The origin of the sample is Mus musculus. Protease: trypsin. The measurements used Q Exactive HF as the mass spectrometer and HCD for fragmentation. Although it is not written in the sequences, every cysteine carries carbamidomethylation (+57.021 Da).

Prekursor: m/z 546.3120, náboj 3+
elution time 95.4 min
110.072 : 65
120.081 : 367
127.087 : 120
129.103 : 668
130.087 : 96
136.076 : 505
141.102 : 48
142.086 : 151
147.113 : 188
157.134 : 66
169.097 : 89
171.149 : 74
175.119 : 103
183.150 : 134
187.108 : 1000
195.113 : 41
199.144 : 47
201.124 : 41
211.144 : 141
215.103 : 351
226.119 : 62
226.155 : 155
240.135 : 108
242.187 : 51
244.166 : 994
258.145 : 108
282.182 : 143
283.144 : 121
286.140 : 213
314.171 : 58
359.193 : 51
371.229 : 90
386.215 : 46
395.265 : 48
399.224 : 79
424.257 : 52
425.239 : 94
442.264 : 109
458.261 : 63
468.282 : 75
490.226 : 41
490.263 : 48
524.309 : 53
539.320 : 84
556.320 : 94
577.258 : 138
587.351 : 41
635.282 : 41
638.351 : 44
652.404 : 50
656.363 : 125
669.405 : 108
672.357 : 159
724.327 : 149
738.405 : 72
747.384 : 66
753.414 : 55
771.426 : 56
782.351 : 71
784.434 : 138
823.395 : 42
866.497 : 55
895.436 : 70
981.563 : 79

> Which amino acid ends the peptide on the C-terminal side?
Lysine [K].

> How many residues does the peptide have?
It contains 15 residues.

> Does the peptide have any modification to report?
No.

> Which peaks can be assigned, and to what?
187.11 (a2) | 244.17 (y2) | 129.10 (y1-H2O) | 215.10 (b2) | 286.14 (b3) | 147.11 (y1) | 672.36 (y6) | 226.16 (y2-H2O) | 211.14 (PL internal) | 183.15 (PL-CO internal) | 656.36 (b6) | 442.26 (AIKE internal) | 258.15 (a3) | 130.09 (y1-NH3) | 425.24 (b8-NH3^2) | 371.23 (a4) | 539.32 (y5-H2O) | 399.22 (b4) | 981.56 (y9) | 468.28 (IKEP internal) | 171.15 (VV-CO internal) | 458.26 (y4) | 314.17 (VDV internal) | 771.43 (y7) | 753.41 (b7) | 866.50 (b8) | 524.31 (PLVDV internal) | 359.19 (y3) | 242.19 (IK internal) | 199.14 (VV internal) | 386.22 (y7^2) | 638.35 (b6-H2O)

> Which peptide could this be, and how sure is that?
DVAIKEPLVDVVDPK (99%)

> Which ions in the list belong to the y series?
y1, y2, y3, y4, y6, y7 and y9.

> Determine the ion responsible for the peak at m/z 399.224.
The ion observed at m/z 399.224 is b4. It represents the first 4 residues (DVAI), charge 1+.